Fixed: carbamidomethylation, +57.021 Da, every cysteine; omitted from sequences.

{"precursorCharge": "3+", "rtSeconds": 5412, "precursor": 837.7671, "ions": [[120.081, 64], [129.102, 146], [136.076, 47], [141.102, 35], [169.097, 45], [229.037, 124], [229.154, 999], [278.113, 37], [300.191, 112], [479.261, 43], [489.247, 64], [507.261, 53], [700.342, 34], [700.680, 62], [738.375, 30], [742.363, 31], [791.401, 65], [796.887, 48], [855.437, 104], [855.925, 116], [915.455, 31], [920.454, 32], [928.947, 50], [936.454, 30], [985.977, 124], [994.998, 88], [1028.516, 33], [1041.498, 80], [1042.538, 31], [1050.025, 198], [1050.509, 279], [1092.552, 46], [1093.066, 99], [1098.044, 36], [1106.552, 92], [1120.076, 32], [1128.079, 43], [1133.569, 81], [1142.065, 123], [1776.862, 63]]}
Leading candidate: KYNTPGFTGCLSRVQFNQIAPL
P(correct): 90%
Precursor error: +2.2 ppm
Share of listed intensity explained: 65%
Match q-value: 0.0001
Source protein: Contactin-associated protein-like 2 (CNTNAP2, Q9UHC6)
Residues: 1169-1190
Organism: Homo sapiens
Residues the ladder does not order: K1-T4, P5-V14, P21-L22
Ion assignments:
Imm-F: 120.08
Imm-Y: 136.08
internal-AP-CO: 141.10
internal-AP: 169.10
y2: 229.15
internal-YN: 278.11
y3: 300.19
a4: 479.26
b4-H2O: 489.25
b4: 507.26
b14²⁺: 791.40
b15²⁺: 855.44
b16-NH3²⁺: 920.45
b16²⁺: 928.95
b17²⁺: 985.98
b18-NH3²⁺: 1041.50
b18²⁺: 1050.03
b19-NH3²⁺: 1098.04
b19²⁺: 1106.55
b20-NH3²⁺: 1133.57
b20²⁺: 1142.07

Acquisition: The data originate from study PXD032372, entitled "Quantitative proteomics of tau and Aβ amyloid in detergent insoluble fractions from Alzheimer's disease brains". Organism(s): Homo sapiens. Conditions of this sample: material: frontal cortex; clinical group: Alzheimer's disease. The peptides come from proteins digested with Lys-N. Acquired on Orbitrap Eclipse with HCD.